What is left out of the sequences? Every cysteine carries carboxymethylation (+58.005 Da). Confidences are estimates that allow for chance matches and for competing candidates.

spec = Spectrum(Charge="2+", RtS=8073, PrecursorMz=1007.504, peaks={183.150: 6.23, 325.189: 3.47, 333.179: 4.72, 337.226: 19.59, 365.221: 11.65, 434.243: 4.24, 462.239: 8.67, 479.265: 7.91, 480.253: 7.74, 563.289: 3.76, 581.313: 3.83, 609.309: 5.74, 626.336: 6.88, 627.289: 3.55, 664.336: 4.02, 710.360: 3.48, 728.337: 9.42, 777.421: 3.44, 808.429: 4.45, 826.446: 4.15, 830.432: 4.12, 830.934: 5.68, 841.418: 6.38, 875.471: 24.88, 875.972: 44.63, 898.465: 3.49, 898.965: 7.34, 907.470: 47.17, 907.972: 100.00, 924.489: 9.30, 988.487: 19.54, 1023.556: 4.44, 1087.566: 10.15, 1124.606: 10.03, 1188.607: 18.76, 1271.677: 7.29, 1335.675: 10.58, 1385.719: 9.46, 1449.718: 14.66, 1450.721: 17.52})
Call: EAPGPINFTVFLTM(ox)FGEK [0.99]
Modifications: oxidation on M14
Calculated monoisotopic mass: 2012.9918 Da
Cleavages seen: 12 of 17
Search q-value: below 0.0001
Measured neutral mass: 2012.993 Da
Stretches of unproven order: E1-A2, P3-G4, P5-I6, G16-K18
Assignments:
333.179: y3
480.253: y4
627.289: y5
728.337: y6
841.418: y7
988.487: y8
1087.566: y9
1188.607: y10
1335.675: y11
1449.718: y12
830.432: y14++
907.470: y16++
462.239: y4-H2O
563.289: y5-CH4SO
664.336: y6-CH4SO
777.421: y7-CH4SO
924.489: y8-CH4SO
1023.556: y9-CH4SO
1124.606: y10-CH4SO
1271.677: y11-CH4SO
1385.719: y12-CH4SO
875.471: y16-CH4SO++
898.465: y16-H2O++
898.965: y16-NH3++
325.189: int(PIN)
365.221: int(PGPI)
479.265: int(PGPIN)
626.336: int(PGPINF)
830.934: y14++ isotope
875.972: y16-CH4SO++ isotope
907.972: y16++ isotope
1450.721: y12 isotope

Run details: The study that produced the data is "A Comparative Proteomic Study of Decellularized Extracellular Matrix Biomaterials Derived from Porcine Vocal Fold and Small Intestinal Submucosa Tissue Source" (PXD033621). Sample from Sus scrofa. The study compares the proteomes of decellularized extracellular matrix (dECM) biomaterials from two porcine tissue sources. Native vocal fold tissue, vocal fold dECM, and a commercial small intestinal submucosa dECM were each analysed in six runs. Conditions of this sample: material: vocal fold; treatment: decellularized. Enzyme used for proteolysis: trypsin. Measurements were performed with Orbitrap Fusion as the instrument.